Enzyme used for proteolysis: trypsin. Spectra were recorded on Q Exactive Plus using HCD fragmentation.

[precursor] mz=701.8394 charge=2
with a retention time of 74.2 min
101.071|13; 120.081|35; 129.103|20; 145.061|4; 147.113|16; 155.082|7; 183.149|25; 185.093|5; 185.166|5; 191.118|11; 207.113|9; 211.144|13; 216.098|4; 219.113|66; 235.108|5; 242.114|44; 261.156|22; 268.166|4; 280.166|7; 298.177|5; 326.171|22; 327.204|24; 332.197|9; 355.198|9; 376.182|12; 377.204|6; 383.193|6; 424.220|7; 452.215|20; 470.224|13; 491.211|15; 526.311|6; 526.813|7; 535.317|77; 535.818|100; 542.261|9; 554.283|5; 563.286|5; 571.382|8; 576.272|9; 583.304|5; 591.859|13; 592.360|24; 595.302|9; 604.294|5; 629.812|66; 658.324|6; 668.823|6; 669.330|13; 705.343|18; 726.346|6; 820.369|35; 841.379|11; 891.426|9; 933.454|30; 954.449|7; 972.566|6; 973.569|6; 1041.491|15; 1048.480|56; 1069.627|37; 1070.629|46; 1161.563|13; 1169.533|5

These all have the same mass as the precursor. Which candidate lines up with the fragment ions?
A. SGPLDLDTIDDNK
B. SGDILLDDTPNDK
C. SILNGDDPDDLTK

Answer A: SGPLDLDTIDDNK. b and y ions matched to peaks: 17 for A, 5 for B and 2 for C.

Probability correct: 99%
Peak assignments:
* 147.113 = y1
* 261.156 = y2
* 376.182 = y3
* 491.211 = y4
* 604.294 = y5
* 705.343 = y6
* 820.369 = y7
* 933.454 = y8
* 1048.480 = y9
* 1161.563 = y10
* 629.812 = y11++
* 658.324 = y12++
* 145.061 = b2
* 242.114 = b3
* 355.198 = b4
* 470.224 = b5
* 583.304 = b6
* 129.103 = y1-H2O
* 452.215 = b5-H2O
* 327.204 = a4
* 268.166 = internal-GPL
* 326.171 = internal-PLD
* 383.193 = internal-GPLD
* 554.283 = internal-PLDLD